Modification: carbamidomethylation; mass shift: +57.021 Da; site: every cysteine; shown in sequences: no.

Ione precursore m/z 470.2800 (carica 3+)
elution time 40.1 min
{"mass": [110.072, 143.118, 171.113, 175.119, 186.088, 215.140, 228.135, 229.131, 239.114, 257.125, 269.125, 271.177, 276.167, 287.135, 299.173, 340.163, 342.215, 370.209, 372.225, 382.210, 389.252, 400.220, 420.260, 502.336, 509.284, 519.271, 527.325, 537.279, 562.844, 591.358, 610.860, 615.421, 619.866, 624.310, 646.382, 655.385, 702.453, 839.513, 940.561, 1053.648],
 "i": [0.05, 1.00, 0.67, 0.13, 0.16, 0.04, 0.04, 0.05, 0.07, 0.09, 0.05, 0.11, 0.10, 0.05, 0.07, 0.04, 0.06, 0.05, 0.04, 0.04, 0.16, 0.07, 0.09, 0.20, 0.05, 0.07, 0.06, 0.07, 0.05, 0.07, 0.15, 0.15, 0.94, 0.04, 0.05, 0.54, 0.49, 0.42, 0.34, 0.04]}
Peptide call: VAGGALTHSLLLTR
Est. probability: 0.99
Calculated mass: 1407.8198 Da
Mass error: -1.2 ppm
Intensity explained: 89%
Cleavages seen: 13 of 13
Source protein: ATPase PAAT (PAAT, Q9H8K7)
Residues: 22-35
Organism: Homo sapiens
Labelled peaks:
immonium H: 110.07
a2+: 143.12
b2+: 171.11
y1+: 175.12
internal-AGG: 186.09
internal-LT: 215.14
b3+: 228.14
internal-TH: 239.11
internal-AGGA: 257.13
y2+: 276.17
internal-GGAL: 299.17
y3-NH3+: 372.23
y3+: 389.25
y7++: 420.26
y4+: 502.34
y9++: 527.33
y10++: 562.84
y11++: 591.36
y12-H2O++: 610.86
y5+: 615.42
y12++: 619.87
y13-H2O++: 646.38
y13++: 655.39
y6+: 702.45
y7+: 839.51
y8+: 940.56
y9+: 1053.65

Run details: The material is from Homo sapiens. Peptide fragmentation: HCD.